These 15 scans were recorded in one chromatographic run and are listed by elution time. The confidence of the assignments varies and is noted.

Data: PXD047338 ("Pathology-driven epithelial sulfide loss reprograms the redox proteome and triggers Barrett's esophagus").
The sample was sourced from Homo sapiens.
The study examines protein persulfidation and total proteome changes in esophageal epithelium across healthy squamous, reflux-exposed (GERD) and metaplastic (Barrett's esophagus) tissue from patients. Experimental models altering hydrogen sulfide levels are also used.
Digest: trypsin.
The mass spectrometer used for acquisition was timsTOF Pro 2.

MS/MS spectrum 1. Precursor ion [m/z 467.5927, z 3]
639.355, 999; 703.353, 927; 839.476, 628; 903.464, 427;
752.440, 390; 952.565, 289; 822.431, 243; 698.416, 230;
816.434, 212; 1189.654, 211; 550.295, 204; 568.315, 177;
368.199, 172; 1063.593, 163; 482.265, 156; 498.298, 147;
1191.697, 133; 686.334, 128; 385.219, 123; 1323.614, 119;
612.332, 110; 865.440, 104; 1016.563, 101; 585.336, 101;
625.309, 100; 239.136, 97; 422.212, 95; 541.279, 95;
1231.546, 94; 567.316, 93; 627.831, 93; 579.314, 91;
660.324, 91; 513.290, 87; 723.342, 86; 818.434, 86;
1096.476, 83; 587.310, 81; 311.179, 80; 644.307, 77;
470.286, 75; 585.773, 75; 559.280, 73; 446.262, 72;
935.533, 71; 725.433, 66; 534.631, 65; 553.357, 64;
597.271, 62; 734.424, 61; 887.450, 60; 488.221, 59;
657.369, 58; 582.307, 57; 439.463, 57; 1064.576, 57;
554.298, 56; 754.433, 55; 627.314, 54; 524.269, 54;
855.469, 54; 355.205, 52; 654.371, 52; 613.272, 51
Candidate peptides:
* KQQISLAT[Dehydrated]QM[Oxidation]VR (confidence 35%)
Annotated peaks:
368.20 → b3-NH3
385.22 → b3
446.26 → parent-CH4SO³⁺
482.27 → b9-NH3²⁺
498.30 → b4
567.32 → b5-H2O
568.32 → b5-NH3
585.34 → b5
627.83 → y11-H2O²⁺
639.36 → y6-CH4SO
686.33 → y6-NH3
698.42 → b6
703.35 → y6
752.44 → b7-NH3
816.43 → y7
903.46 → y8
1016.56 → y9

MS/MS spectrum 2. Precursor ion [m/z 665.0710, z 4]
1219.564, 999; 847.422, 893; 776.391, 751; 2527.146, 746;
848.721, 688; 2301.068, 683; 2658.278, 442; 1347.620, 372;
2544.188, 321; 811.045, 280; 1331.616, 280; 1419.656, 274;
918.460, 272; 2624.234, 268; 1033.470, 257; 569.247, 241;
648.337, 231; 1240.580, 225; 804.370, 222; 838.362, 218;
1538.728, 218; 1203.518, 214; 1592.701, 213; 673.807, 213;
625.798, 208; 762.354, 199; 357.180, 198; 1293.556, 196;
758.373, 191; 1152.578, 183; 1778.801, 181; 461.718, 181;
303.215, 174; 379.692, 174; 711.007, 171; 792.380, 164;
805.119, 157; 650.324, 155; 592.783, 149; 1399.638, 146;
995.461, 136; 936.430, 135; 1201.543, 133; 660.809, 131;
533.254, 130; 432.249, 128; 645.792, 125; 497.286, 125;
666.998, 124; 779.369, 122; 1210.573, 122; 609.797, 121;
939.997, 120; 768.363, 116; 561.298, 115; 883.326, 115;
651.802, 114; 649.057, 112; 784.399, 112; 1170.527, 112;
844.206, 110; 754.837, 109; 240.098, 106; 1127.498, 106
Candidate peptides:
* LDQGNLHTSVSSAQGQDAAQSEEKR isolated at M+1 (confidence 50%)
* LDQGN[Deamidated]LHTSVSSAQGQDAAQSEEKR (confidence 35%)
Annotated peaks, taking the likeliest candidate:
303.22 → y2
357.18 → b3
379.69 → y6-H2O²⁺
432.25 → y3
561.30 → y4
609.80 → y11²⁺
648.34 → y5
673.81 → y12²⁺
758.37 → y6-H2O
776.39 → y6
847.42 → y7
918.46 → y8
1152.58 → b11
1201.54 → y11-NH3
1399.64 → y13-H2O

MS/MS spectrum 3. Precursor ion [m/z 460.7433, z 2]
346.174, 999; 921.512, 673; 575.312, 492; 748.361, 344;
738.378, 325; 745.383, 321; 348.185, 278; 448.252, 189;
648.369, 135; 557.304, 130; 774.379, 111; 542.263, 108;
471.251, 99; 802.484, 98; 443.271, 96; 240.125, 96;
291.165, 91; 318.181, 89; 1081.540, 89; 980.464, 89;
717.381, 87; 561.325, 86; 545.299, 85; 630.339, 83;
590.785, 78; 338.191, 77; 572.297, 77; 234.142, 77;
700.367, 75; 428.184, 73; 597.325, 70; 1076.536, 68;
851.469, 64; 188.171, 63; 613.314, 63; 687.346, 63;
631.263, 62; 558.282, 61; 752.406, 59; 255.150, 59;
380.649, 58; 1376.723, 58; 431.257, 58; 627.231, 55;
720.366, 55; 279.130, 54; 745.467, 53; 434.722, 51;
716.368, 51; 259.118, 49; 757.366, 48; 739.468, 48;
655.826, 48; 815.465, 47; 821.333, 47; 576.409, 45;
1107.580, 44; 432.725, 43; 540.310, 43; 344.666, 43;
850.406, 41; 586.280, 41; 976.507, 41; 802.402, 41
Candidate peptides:
* S[Dehydrated]LYNLGGSK (confidence 90%)
Annotated peaks:
234.14 → y2
291.17 → y3
318.18 → a3
346.17 → b3
348.19 → y4
557.30 → y6-H2O
558.28 → y6-NH3
575.31 → y6
687.35 → b7
720.37 → y7-H2O
738.38 → y7
757.37 → b8-NH3
774.38 → b8
851.47 → y8

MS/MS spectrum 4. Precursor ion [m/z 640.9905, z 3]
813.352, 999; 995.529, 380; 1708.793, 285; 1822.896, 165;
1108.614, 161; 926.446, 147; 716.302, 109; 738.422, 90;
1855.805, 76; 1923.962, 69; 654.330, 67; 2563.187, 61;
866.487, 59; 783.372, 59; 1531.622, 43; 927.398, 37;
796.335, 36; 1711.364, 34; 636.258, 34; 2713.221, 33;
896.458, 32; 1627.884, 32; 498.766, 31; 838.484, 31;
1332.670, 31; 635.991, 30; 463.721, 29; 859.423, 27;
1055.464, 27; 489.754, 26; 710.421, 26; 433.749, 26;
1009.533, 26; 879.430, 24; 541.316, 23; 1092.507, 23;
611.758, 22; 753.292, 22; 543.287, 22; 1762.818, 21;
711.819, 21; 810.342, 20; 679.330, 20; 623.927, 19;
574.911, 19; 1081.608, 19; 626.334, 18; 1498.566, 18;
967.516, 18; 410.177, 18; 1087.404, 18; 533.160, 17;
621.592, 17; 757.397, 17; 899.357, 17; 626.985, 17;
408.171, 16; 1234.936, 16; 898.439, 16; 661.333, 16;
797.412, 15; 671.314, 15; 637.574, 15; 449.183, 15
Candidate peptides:
* VLSRPNAQELPSM[Dioxidation]YQR (confidence 40%)
Annotated peaks:
433.75 → b8²⁺
463.72 → y7²⁺
489.75 → b9-NH3²⁺
716.30 → y5
738.42 → b7
796.34 → y6-NH3
813.35 → y6
838.48 → a8
866.49 → b8
926.45 → y7
995.53 → b9
1055.46 → y8
1108.61 → b10
1708.79 → y14

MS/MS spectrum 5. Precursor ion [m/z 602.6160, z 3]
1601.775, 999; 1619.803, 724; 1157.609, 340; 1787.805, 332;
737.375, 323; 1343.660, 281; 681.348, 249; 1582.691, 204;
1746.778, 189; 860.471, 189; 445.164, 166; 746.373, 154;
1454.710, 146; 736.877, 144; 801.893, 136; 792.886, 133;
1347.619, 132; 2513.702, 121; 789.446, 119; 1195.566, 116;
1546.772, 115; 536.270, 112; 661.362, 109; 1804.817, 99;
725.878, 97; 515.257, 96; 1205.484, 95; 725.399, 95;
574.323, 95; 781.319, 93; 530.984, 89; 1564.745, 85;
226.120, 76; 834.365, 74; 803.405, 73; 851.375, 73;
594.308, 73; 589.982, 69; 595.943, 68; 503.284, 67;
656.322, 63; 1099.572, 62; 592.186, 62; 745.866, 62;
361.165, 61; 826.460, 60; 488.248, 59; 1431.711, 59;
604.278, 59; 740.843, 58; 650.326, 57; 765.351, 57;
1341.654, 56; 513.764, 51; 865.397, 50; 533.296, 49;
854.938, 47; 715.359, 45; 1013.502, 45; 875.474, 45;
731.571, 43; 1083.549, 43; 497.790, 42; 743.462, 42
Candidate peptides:
* DAEEWFHTKSAELNK isolated at M+1 (confidence 75%)
Annotated peaks:
445.16 → b4
503.28 → y4
574.32 → y5
661.36 → y6
736.88 → y12-NH3²⁺
737.38 → y12-NH3²⁺ M+1
789.45 → y7
1157.61 → y10-NH3
1343.66 → y11-NH3
1601.78 → y13-NH3

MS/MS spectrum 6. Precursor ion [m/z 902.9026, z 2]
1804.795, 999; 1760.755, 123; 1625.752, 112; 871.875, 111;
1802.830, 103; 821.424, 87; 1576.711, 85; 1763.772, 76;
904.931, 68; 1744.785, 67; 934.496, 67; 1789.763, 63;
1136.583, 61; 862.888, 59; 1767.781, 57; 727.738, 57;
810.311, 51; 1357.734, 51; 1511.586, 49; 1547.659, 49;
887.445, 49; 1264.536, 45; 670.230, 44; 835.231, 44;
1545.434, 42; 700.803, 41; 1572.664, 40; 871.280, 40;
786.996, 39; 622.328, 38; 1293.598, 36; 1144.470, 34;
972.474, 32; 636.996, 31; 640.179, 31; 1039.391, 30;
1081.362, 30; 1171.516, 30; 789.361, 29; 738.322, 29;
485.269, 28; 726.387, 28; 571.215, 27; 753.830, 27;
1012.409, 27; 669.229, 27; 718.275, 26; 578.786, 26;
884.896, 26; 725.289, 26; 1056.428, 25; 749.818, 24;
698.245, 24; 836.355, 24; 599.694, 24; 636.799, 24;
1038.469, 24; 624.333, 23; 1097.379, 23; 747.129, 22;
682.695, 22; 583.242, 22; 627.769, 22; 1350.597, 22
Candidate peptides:
* VDATEESDLAQQYGVR and an aluminium ion in place of three protons (+23.958 Da), position not fixed by the fragments (confidence 40%)
Annotated peaks:
622.33 → y5
669.23 → b6
821.42 → y7
871.28 → b8
934.50 → y8
1136.58 → y10
1804.80 → parent

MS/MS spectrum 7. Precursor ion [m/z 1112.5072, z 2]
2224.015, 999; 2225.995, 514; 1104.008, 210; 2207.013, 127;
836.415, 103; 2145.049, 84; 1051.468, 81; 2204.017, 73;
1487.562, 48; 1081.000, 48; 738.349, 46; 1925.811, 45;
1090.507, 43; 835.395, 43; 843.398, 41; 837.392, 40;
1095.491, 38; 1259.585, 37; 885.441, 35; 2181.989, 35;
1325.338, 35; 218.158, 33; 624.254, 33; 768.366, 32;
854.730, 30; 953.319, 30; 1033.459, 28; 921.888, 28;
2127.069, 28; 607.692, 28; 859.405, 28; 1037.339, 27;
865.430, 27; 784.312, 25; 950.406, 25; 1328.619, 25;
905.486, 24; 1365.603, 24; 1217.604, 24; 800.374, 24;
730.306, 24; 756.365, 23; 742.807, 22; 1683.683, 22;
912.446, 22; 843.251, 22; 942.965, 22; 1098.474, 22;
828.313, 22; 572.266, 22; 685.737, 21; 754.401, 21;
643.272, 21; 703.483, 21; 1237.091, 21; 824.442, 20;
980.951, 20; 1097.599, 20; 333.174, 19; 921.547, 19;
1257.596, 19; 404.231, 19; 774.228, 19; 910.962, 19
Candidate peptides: no peptide assigned

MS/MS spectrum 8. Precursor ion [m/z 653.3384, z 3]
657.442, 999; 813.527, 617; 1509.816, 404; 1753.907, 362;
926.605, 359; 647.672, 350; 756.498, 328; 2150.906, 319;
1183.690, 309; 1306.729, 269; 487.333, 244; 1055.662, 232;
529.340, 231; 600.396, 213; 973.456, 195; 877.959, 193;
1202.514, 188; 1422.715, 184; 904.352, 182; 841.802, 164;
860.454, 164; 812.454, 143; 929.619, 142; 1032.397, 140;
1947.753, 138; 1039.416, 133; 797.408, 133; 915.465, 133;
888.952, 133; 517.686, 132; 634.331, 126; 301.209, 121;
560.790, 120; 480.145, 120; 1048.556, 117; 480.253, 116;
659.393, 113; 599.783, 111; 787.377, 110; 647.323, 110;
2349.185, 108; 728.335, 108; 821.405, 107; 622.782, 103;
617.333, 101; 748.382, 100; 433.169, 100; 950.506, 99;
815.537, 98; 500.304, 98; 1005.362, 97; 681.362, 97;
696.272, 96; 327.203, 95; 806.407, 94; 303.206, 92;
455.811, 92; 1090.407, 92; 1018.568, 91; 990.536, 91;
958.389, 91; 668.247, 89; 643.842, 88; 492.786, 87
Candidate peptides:
* GFDEYM[Dioxidation]KELGVGIALRK (confidence 85%)
Annotated peaks:
327.20 → int LGVG
487.33 → y4
634.33 → y16³⁺
647.67 → parent-NH3³⁺
657.44 → y6
756.50 → y7
813.53 → y8
926.61 → y9
1032.40 → b8
1055.66 → y10
1202.51 → b10
1509.82 → y13
1753.91 → y15

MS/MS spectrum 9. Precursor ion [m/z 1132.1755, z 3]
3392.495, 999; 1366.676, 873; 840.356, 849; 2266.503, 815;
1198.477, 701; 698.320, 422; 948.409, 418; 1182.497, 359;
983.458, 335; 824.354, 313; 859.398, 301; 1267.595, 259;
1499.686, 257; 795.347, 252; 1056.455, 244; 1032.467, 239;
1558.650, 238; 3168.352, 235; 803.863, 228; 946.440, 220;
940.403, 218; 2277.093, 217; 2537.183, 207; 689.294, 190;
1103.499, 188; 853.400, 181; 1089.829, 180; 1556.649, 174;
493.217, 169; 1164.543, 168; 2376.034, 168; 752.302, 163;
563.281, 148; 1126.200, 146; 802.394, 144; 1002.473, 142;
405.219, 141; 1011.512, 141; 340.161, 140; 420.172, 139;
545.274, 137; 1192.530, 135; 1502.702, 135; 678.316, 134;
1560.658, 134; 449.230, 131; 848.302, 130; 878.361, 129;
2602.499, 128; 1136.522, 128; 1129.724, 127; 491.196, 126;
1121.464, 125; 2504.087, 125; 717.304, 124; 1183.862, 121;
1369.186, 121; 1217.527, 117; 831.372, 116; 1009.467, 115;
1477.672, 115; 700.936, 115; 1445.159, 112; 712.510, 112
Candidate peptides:
* LYQSAGGM[Dioxidation]PGGMP[Oxidation]GGFPGGGAPPSGGASSGPTIEEVD (confidence 20%)
* LYQSAGGM[Dioxidation]P[Oxidation]GGMPGGFPGGGAPPSGGASSGPTIEEVD (confidence 10%)
* LYQSAGGM[Dioxidation]PGGM[Oxidation]PGGFPGGGAPPSGGASSGPTIEEVD (confidence 5%)
Localization is not certain.
Annotated peaks, taking the likeliest candidate:
405.22 → b3
491.20 → y4
545.27 → b5-H2O
563.28 → b5
802.39 → y7
840.36 → b8
859.40 → y8
946.44 → y9
1182.50 → b12
1499.69 → y16
1556.65 → b16

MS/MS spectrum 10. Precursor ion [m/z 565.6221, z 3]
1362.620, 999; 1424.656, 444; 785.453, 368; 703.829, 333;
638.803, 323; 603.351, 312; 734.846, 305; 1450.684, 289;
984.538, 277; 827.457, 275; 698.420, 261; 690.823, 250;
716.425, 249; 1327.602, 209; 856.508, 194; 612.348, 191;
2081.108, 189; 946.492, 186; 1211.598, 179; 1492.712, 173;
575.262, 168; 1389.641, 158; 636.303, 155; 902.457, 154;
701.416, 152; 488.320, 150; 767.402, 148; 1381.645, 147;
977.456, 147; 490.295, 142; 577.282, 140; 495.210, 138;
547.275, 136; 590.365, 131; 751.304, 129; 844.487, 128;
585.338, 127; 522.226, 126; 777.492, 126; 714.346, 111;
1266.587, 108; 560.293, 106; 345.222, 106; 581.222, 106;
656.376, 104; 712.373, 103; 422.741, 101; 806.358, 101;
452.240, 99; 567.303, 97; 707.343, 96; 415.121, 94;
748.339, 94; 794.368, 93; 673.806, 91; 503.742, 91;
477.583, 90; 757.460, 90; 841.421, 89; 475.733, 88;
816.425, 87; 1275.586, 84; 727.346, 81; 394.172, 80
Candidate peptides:
* ILNVGDIGGNETVTLR plus an aluminium ion in place of three protons (+23.958 Da), site not determined (confidence 40%)
Annotated peaks:
488.32 → y4
636.30 → b6
734.85 → y14²⁺
946.49 → y9
977.46 → b10
1389.64 → b14-H2O
1450.68 → y14-H2O

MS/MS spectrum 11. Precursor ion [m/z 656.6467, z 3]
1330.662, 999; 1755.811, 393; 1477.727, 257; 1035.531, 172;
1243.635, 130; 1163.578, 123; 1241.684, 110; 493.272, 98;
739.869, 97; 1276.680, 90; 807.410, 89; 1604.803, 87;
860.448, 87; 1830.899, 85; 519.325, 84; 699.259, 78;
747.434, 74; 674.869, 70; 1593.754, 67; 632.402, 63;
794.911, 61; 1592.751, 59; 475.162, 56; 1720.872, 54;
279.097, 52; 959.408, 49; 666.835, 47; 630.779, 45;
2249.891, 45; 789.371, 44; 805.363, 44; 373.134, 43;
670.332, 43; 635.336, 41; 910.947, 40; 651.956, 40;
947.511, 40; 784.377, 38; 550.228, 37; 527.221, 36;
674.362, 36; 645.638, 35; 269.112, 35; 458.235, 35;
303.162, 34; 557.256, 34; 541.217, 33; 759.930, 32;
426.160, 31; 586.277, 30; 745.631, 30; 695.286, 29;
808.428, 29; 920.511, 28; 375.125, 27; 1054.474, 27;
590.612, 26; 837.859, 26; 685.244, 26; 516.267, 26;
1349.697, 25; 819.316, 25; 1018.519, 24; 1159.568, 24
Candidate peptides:
* M[Oxidation]TDQEAIQDLWQW[Trp->Kynurenin]RK (confidence 20%)
* M[Oxidation]TDQEAIQDLW[Trp->Kynurenin]QWRK (confidence 20%)
Localization is not certain.
Annotated peaks, taking the likeliest candidate:
674.36 → y10²⁺
807.41 → y5
910.95 → y14²⁺
920.51 → y6
1018.52 → y7-NH3
1035.53 → y7
1163.58 → y8
1276.68 → y9
1604.80 → y12

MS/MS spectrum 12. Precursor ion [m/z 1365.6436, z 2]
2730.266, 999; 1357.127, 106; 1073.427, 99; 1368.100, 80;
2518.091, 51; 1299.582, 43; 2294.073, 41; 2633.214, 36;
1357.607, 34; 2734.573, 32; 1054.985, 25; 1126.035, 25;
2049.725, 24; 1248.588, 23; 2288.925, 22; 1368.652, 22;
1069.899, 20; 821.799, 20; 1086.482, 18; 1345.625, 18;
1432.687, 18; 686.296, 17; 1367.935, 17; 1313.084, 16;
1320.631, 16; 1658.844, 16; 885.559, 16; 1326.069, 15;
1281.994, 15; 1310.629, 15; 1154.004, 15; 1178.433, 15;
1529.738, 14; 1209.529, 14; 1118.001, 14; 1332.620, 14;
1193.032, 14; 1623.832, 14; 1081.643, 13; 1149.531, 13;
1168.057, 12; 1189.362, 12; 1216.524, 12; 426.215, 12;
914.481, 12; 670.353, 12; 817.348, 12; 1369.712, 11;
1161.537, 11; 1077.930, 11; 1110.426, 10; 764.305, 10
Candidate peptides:
* VISAM[Oxidation]VNSLDDNGVLIGNW[Dioxidation]SGDYSR (confidence 35%)
Annotated peaks:
1073.43 → y9
1161.54 → b11
1299.58 → y11
1332.62 → b13
1357.13 → parent-NH3²⁺
2518.09 → y23

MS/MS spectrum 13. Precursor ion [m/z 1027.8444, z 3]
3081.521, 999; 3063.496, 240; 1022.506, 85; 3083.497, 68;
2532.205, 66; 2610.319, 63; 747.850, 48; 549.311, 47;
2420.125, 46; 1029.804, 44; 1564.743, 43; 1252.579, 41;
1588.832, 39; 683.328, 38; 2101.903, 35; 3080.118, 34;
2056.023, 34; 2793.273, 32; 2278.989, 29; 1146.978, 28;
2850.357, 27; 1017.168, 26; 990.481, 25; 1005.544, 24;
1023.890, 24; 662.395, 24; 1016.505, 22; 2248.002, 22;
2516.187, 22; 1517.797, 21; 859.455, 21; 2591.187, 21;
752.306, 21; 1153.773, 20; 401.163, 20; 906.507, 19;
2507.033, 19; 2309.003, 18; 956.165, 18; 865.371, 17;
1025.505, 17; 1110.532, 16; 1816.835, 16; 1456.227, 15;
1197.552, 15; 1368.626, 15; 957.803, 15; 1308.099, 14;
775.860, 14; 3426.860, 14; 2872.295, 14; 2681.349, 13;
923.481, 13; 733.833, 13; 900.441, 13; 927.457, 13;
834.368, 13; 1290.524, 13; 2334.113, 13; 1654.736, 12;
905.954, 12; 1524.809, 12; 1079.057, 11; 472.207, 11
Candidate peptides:
* DVDAAYM[Oxidation]NKVELQAKADTLT[Dehydrated]DEINFLR (confidence 10%)
* DVDAAYM[Oxidation]NKVELQAKADT[Dehydrated]LTDEINFLR (confidence 10%)
* DVDAAYM[Oxidation]NKVELQAKADTLTD[Dehydrated]EINFLR (confidence 5%)
* DVDAAYM[Oxidation]NKVELQAKAD[Dehydrated]TLTDEINFLR (confidence 5%)
Localization is not certain.
Annotated peaks, taking the likeliest candidate:
401.16 → b4
472.21 → b5
549.31 → y4
662.40 → y5
683.33 → b12²⁺
990.48 → b18²⁺
1517.80 → y13
1564.74 → b14
1588.83 → y14
2420.13 → b22
2516.19 → b23-NH3
2610.32 → y22
2681.35 → y23
2850.36 → y25-NH3
3081.52 → parent

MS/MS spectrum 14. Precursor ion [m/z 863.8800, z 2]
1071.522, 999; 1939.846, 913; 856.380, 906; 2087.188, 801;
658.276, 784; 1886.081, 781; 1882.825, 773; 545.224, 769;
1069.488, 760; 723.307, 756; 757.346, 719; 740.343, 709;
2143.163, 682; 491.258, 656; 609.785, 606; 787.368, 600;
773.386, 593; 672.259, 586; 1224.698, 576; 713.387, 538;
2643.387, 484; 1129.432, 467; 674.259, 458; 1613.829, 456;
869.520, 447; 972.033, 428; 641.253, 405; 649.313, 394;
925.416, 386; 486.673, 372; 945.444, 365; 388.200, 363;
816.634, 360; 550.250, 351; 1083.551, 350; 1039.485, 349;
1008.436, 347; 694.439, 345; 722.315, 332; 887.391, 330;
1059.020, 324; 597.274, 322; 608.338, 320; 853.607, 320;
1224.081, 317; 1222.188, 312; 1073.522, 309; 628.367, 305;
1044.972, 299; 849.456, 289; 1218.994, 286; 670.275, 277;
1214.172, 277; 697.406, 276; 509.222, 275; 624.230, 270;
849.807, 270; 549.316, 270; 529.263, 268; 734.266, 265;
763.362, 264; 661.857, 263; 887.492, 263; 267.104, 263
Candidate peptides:
* NNSNDIVNAIM[Dioxidation]ELTM[Oxidation] (confidence 40%)
Annotated peaks:
267.10 → y2
509.22 → y4
641.25 → b6-NH3
658.28 → b6
672.26 → y5
757.35 → b7
856.38 → y7
925.42 → b9-NH3
1069.49 → y9

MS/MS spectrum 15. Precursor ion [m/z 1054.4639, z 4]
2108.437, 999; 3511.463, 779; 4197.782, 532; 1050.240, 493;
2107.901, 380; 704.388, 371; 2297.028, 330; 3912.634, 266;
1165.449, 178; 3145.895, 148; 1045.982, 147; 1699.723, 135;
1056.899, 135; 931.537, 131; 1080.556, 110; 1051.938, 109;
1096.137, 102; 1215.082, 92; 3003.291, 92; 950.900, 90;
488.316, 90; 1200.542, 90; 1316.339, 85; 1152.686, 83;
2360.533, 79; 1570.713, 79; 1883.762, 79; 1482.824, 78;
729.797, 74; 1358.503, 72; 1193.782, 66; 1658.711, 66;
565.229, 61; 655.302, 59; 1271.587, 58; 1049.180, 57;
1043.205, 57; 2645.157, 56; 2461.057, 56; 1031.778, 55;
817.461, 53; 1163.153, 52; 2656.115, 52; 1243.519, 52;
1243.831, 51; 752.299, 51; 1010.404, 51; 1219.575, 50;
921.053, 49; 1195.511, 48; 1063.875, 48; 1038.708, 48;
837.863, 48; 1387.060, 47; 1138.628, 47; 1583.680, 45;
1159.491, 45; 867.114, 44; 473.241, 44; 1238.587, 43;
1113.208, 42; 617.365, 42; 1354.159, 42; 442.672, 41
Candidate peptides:
* SRDNGPDGM[Oxidation]EPEGVIESNWNEIVDSFDDM[Dioxidation]NLSESLLR (confidence 25%)
* SRDNGPDGM[Oxidation]EPEGVIESNW[Dioxidation]NEIVDSFDDMNLSESLLR (confidence 10%)
Localization is not certain.
Annotated peaks, taking the likeliest candidate:
488.32 → y4
617.37 → y5
704.39 → y6
931.54 → y8
950.90 → b18²⁺
1358.50 → b13
1570.71 → y27²⁺
1699.72 → b16
1883.76 → b18-NH3
2297.03 → y19-H2O
2645.16 → y22
3511.46 → b31